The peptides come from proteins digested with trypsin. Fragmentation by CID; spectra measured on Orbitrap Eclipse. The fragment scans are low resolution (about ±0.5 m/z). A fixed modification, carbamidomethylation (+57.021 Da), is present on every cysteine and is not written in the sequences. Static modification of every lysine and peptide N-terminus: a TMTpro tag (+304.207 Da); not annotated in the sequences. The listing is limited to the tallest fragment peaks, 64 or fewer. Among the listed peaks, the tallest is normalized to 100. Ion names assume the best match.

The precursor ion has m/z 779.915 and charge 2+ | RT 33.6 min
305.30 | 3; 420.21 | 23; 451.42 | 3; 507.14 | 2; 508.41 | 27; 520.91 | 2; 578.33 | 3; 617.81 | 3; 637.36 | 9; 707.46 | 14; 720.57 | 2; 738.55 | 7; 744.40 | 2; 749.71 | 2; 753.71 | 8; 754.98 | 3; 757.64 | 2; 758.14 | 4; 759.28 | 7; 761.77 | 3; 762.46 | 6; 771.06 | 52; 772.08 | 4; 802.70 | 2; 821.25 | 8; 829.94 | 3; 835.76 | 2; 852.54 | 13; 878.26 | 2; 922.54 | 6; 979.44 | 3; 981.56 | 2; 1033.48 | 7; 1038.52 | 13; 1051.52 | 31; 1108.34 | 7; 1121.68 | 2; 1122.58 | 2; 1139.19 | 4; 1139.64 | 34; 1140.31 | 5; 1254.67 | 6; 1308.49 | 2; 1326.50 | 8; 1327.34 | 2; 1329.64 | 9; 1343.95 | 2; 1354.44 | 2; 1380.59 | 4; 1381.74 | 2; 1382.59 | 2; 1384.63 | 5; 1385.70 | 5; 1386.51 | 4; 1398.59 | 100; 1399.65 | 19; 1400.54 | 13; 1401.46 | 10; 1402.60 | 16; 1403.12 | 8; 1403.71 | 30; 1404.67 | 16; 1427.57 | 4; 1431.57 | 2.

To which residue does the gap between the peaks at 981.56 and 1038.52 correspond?
Gap: 56.96 | Match: glycine (G) | Residue mass: 57.02

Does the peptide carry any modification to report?
None to report.

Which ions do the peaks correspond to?
b1+ = 420.21, y1+ = 451.42, y2+ = 508.41, b3+ = 578.33, y3+ = 637.36, b4+ = 707.46, y4-H2O+ = 720.57, y4+ = 738.55, precursor-H2O++ = 771.06, b5+ = 821.25, y5+ = 852.54, b6+ = 922.54, y6+ = 981.56, b7-H2O+ = 1033.48, y7+ = 1038.52, b7+ = 1051.52, y8-H2O+ = 1121.68, y8-NH3+ = 1122.58, y8+ = 1139.64

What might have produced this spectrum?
{"DTGENTEGK": "confident"}

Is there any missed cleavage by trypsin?
It has none.